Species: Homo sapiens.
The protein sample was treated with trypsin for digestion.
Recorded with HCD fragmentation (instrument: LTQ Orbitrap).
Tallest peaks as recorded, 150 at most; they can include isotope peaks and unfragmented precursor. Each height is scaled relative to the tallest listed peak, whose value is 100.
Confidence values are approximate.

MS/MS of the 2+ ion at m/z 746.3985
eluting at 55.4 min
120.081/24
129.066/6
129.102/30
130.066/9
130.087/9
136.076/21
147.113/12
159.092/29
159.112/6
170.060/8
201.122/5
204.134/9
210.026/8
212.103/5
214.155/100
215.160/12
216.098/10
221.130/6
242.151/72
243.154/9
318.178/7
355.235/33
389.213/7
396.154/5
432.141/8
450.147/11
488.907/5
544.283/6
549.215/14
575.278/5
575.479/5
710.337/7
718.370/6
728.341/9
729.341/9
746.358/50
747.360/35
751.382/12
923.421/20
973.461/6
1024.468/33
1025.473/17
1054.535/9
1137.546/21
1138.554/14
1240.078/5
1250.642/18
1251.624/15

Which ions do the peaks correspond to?
147.113 → y1 +K
318.178 → y3 +GN
389.213 → y4 +A
751.382 → y7 +FSQ
923.421 → y9 +GD
1024.468 → y10 +T
1137.546 → y11 +L
1250.642 → y12 +L
129.066 → b1 +[+57.0215]-A
242.151 → b2 +L
355.235 → b3 +L
129.102 → y1-18
130.087 → y1-17
214.155 → a2
216.098 → int SQ
120.081 → immonium F
215.160 → a2 isotope
243.154 → b2 isotope
1025.473 → y10 isotope
1138.554 → y11 isotope

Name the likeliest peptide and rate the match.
{"[+57.0215]-ALLLTGDFSQAGNK": 0.85}

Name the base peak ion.
The ion a2 gives the peak at m/z 214.155; it corresponds to the first 2 residues (AL), charge 1+, minus CO.

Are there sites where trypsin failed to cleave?
Missed sites: 0.

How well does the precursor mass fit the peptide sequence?
Compared with the calculated m/z (746.3937), the error amounts to +6.4 ppm.

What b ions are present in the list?
b1, b2 and b3.